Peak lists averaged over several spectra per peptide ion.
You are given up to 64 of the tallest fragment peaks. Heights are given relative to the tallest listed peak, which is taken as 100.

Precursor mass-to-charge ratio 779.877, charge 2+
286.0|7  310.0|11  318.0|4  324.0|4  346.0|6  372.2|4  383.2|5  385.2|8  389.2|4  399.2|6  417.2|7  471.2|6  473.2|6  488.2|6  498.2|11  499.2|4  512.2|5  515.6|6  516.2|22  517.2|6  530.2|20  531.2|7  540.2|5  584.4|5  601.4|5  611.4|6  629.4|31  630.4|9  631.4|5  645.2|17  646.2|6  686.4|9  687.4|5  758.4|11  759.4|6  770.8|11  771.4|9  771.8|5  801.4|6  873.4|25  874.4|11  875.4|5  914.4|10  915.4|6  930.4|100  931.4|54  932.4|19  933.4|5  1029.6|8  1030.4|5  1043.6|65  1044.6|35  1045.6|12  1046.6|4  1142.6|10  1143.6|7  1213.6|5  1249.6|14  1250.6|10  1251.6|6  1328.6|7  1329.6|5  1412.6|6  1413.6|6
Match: VMDAVIGDIDGYYK
Estimated probability: 99%
Mods: none; Elemental formula: C70H107N15O23S; Theoretical neutral mass: 1557.7385 Da; Explained intensity: 84%; Bonds covered: 12 of 13; Taxon: Danio rerio
Annotation: y2 = 310.0 | b3 = 346.0 | a4 = 389.2 | b4-H2O = 399.2 | b4 = 417.2 | y3 = 473.2 | a5 = 488.2 | b5-H2O = 498.2 | b5-H2O 13C = 499.2 | y4-H2O = 512.2 | b5 = 516.2 | b5 13C = 517.2 | y4 = 530.2 | y4 13C = 531.2 | a6 = 601.4 | b6-H2O = 611.4 | b6 = 629.4 | b6 13C = 630.4 | y5 = 645.2 | y5 13C = 646.2 | b7 = 686.4 | b7 13C = 687.4 | y6 = 758.4 | y6 13C = 759.4 | p-H2O²⁺ = 770.8 | b8 = 801.4 | y7 = 873.4 | y7 13C = 874.4 | b9 = 914.4 | b9 13C = 915.4 | y8 = 930.4 | y8 13C = 931.4 | b10 = 1029.6 | b10 13C = 1030.4 | y9 = 1043.6 | y9 13C = 1044.6 | y10 = 1142.6 | y10 13C = 1143.6 | y11 = 1213.6 | b12 = 1249.6 | b12 13C = 1250.6 | y12 = 1328.6 | y12 13C = 1329.6 | b13 = 1412.6 | b13 13C = 1413.6

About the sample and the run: Derived from Danio rerio. Precursors were fragmented using CID. The fragment scans are low resolution (about ±0.5 m/z).